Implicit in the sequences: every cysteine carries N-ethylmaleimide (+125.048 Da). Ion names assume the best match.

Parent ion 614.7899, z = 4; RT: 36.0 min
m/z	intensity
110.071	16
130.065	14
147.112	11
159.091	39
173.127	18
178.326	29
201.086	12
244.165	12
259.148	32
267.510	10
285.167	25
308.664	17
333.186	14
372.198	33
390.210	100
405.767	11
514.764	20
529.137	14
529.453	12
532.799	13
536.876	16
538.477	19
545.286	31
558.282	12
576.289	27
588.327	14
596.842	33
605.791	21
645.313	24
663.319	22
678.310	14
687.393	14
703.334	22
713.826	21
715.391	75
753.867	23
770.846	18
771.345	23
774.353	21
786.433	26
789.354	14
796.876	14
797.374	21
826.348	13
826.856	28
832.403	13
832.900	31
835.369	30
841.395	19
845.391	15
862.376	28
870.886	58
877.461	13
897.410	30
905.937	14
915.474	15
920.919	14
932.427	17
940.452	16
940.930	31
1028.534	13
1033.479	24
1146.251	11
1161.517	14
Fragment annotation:
333.186: y3 +TGR
390.210: y4 +G
576.289: y5 +W
663.319: y6 +S
771.345: y15(2+)
920.919: y18(2+) +VAE
285.167: b2 +RQ
545.286: b4 +PY
308.664: b5(2+) +A
715.391: b6 +V
786.433: b7 +A
915.474: b8 +E
703.334: b13(2+)
753.867: b14(2+) +T
797.374: b15(2+) +S
832.900: b16(2+) +A
897.410: b17(2+) +E
940.930: b18(2+) +S
372.198: y4-H2O
558.282: y5-H2O
645.313: y6-H2O
774.353: y7-H2O
845.391: y8-H2O
932.427: y9-H2O
1033.479: y10-H2O
1161.517: y11-H2O
678.310: y13-H2O(2+)
713.826: y14-H2O(2+)
826.856: y16-H2O(2+)
862.376: y17-H2O(2+)
687.393: a6
201.086: internal AE
110.071: immonium H
159.091: immonium W
Best match: RQPYAVAEN[-17.0265]AGHQTSAESWGTGR, possible / RQPYAVAENAGHQ[-17.0265]TSAESWGTGR, unlikely
Observed mass: 2455.130 Da

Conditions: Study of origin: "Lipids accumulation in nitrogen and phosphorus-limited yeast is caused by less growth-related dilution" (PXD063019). Organisms in this study: Yarrowia lipolytica and Rhodotorula toruloides. Conditions of this sample: strain: IFO0880; material: cells; method: label-free data-dependent acquisition, Orbitrap Fusion Lumos. Proteins were proteolysed with trypsin. Which fragmentation method? HCD.